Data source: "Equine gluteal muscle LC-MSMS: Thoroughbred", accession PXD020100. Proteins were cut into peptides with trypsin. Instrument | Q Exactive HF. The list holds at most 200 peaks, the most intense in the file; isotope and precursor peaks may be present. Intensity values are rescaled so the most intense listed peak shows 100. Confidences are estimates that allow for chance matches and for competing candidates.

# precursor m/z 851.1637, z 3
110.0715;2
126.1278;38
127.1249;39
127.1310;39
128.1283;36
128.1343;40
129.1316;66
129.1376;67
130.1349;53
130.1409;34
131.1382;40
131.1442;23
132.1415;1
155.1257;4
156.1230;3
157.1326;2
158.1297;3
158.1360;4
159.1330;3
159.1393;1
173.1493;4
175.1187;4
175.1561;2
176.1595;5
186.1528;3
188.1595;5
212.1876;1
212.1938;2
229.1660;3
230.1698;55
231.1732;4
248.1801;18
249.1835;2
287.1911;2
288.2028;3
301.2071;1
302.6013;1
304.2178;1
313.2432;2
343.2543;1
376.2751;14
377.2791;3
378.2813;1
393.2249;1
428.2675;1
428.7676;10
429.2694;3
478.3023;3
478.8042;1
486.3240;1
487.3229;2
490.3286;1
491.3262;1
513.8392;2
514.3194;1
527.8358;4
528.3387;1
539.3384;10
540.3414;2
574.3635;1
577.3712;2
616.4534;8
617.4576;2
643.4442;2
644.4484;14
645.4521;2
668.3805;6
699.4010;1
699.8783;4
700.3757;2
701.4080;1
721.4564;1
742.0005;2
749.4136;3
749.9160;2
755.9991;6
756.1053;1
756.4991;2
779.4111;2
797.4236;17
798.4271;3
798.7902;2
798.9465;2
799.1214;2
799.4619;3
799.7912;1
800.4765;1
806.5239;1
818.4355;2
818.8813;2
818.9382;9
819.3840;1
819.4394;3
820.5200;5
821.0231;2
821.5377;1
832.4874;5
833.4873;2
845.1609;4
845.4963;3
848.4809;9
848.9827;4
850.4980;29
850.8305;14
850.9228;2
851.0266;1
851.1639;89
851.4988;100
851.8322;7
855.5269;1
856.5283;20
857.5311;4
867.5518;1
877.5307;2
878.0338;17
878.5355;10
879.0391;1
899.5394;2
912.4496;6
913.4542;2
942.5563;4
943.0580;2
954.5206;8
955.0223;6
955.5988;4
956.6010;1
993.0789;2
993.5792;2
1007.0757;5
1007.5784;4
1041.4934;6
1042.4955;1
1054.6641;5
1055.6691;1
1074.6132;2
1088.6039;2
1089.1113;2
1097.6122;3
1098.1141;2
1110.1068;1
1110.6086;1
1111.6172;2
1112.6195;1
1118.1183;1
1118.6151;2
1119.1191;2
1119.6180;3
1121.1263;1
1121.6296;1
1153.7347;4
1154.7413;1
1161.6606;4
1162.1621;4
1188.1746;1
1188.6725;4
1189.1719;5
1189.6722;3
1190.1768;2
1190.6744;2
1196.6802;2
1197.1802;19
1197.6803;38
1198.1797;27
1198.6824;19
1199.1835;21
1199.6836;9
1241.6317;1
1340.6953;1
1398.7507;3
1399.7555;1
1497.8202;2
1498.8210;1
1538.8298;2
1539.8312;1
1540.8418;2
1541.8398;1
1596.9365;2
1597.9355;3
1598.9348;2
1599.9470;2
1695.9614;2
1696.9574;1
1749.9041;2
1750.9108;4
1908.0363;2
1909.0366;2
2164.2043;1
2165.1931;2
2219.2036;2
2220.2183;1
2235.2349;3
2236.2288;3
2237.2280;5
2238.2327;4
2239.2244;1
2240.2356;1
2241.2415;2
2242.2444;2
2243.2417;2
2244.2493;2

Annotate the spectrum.
y1 +K(tmt) at 376.2751 | y2 +Y at 539.3384 | y3 +E at 668.3805 | y4 +E at 797.4236 | y5 +D at 912.4496 | y6 +E at 1041.4934 | y7 +K(tmt) at 1398.7507 | y7++ at 699.8783 | y8 +V at 1497.8202 | y8++ at 749.4136 | y9++ +V at 798.9465 | y10 +V at 1695.9614 | y10++ at 848.4809 | y12 +PD at 1908.0363 | y12++ at 954.5206 | b1 +(tmt)-G at 287.1911 | b2 +K(tmt) at 644.4484 | b4 +PD at 856.5283 | b4++ at 428.7676 | b5 +V at 955.5988 | b5++ at 478.3023 | b6 +V at 1054.6641 | b6++ at 527.8358 | b7 +V at 1153.7347 | b7++ at 577.3712 | b8++ +K(tmt) at 755.9991 | b9++ +E at 820.5200 | b10++ +D at 878.0338 | b11++ +E at 942.5563 | b12++ +E at 1007.0757 | b13++ +Y at 1088.6039 | y4-H2O at 779.4111 | a2 at 616.4534 | precursor-H2O+++ at 845.1609 | precursor+++ at 851.1639 | internal PDVVVK(tmt) at 867.5518 | intact tag at 230.1698 | reporter at 126.1278 | reporter at 127.1249 | reporter at 127.1310 | reporter at 128.1283 | reporter at 128.1343 | reporter at 129.1316 | reporter at 129.1376 | reporter at 130.1349 | reporter at 130.1409 | reporter at 131.1382 | reporter at 131.1442 | reporter 13C at 132.1415 | intact tag 13C at 231.1732 | y1 13C at 377.2791 | y1 13C2 at 378.2813 | b4++ 13C at 429.2694 | b5++ 13C at 478.8042 | b6++ 13C at 528.3387 | y2 13C at 540.3414 | a2 13C at 617.4576 | b2 13C at 645.4521 | y7++ 13C at 700.3757 | y8++ 13C at 749.9160 | b8++ 13C at 756.4991 | y4 13C at 798.4271 | b9++ 13C at 821.0231 | precursor-H2O+++ 13C at 845.4963 | y10++ 13C at 848.9827 | precursor+++ 13C at 851.4988 | precursor+++ 13C2 at 851.8322 | b4 13C at 857.5311 | b10++ 13C at 878.5355 | b10++ 13C2 at 879.0391 | y5 13C at 913.4542 | b11++ 13C at 943.0580 | y12++ 13C at 955.0223 | b5 13C at 956.6010 | b12++ 13C at 1007.5784 | y6 13C at 1042.4955 | b6 13C at 1055.6691 | b13++ 13C at 1089.1113 | b7 13C at 1154.7413 | y7 13C at 1399.7555 | y8 13C at 1498.8210 | y10 13C at 1696.9574 | y12 13C at 1909.0366

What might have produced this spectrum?
(tmt)-GK(tmt)PDVVVK(tmt)EDEEYK(tmt) (confidence 99%)

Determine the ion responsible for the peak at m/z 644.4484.
m/z 644.4484 = b2; the first 2 residues (GK), charge 1+.

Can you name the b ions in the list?
b1, b2, b4, b5, b6, b7, b8, b9, b10, b11, b12 and b13.